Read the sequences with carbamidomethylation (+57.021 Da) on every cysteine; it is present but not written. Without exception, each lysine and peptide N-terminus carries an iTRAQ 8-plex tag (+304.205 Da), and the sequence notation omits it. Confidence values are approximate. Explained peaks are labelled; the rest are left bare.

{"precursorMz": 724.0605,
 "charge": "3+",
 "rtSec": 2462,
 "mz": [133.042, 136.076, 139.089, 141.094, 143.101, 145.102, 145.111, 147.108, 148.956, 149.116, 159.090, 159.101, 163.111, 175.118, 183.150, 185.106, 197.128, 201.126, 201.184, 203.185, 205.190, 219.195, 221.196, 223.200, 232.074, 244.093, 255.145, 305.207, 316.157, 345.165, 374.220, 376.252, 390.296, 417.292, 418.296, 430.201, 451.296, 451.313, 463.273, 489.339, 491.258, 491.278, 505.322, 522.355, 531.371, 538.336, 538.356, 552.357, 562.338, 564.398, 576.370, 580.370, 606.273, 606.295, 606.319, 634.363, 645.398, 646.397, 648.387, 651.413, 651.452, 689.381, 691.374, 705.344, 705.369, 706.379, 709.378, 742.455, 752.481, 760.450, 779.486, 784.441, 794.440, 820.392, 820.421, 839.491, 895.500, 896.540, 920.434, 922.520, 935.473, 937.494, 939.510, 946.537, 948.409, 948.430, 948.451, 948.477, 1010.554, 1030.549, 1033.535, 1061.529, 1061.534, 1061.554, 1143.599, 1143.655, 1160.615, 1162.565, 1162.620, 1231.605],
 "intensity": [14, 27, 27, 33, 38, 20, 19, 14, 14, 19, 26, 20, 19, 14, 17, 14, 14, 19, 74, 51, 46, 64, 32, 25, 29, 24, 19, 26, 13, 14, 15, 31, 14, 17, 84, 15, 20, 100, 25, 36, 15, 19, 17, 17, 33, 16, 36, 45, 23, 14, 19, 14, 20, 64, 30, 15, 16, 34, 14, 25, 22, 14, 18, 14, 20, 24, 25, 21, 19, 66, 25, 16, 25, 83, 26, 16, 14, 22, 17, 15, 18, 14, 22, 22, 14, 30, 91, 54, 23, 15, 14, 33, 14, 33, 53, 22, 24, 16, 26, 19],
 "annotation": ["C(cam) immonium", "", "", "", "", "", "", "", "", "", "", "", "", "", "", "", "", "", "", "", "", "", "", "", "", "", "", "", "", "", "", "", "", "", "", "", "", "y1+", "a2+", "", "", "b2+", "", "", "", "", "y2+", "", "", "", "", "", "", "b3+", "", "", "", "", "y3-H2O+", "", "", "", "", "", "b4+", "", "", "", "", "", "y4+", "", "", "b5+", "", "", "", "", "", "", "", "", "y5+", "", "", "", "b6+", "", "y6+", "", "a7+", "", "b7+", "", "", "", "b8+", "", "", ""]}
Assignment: GEDVDQLVACIQSK
Posterior probability: 99%
Alternative assignments: -
Modified residues: only the fixed ones
Error: +1.6 ppm
Bonds covered: 11 of 13
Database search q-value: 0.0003
Species: Felis catus
Measured neutral mass: 2169.160 Da
Residues the ladder does not order: G1-E2, I11-Q12

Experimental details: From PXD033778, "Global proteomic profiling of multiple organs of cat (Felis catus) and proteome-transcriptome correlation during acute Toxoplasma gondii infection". Organism: Felis catus. Experimental condition: time: 7 days post-infection. Proteins were proteolysed with trypsin. The peptides were measured on TripleTOF 5600.